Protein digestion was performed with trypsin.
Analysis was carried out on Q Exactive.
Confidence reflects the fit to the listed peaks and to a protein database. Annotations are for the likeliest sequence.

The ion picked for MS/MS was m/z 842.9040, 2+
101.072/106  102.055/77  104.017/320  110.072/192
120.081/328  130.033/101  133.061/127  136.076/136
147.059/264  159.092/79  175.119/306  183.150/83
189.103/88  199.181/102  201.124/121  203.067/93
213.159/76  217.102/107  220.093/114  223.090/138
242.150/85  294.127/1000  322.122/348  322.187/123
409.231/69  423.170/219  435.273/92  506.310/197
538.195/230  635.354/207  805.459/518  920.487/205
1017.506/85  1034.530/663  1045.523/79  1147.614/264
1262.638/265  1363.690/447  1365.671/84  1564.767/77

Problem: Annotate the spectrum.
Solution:
m/z 175.119: y1 +R
m/z 322.187: y2 +F
m/z 435.273: y3 +L
m/z 506.310: y4 +A
m/z 635.354: y5 +E
m/z 805.459: y7 +GI
m/z 920.487: y8 +D
m/z 1034.530: y9 +N
m/z 1147.614: y10 +I
m/z 1262.638: y11 +D
m/z 1363.690: y12 +T
m/z 322.122: b2 +C[+71.0371]F
m/z 423.170: b3 +T
m/z 538.195: b4 +D
m/z 1017.506: y9-NH3
m/z 147.059: a1
m/z 294.127: a2
m/z 102.055: imm. E
m/z 120.081: imm. F

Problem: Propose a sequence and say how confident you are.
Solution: C[+71.0371]FTDINDGIEALFR (0.99)

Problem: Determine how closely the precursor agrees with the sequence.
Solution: With a calculated m/z of 842.9036, the error comes to +0.5 ppm.